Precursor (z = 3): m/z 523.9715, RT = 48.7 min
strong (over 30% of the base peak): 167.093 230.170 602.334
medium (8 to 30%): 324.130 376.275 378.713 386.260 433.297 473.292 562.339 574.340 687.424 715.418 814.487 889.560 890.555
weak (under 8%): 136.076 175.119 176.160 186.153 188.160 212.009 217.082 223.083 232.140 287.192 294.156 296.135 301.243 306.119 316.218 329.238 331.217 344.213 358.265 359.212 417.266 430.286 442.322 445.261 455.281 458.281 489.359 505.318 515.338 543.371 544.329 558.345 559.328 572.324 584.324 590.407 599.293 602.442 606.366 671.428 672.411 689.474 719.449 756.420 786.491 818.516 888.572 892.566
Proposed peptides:
  [TMT6plex]-GVSEIVH[Carbamidomethyl]EGK[TMT6plex], 90%
Modified residues: a TMT 6/10/11-plex tag on the N-terminus, carbamidomethylation on H7 and a TMT 6/10/11-plex tag on K10; Molecular formula: C63[13C]8H118N16[15N]2O21; Theoretical neutral mass: 1568.8928 Da; Intensity explained: 54%; Backbone bonds with an ion: 9 of 9; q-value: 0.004; Source protein: Fatty acid-binding protein, liver (Fabp1, P12710); Residues: 37-46; Measured neutral mass: 1568.893 Da; Stretches of unproven order: none
Ion assignments: b4 = 602.334; intact tag = 230.170; y2 = 433.297; y3 = 562.339; b5 = 715.418; y1 = 376.275; a4 = 574.340; b3 = 473.292; a5 = 687.424; b6 = 814.487; y4++ = 378.713; b2 = 386.260; y4 = 756.420; y3-H2O = 544.329; b1 = 287.192; a2 = 358.265; b4-H2O = 584.324; b3-H2O = 455.281; a6 = 786.491

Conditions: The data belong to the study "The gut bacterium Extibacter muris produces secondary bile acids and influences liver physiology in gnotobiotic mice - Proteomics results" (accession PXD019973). Organism of origin: Mus musculus. The sample: material: liver. Enzymatic digestion was performed using trypsin. Spectra from Q Exactive HF.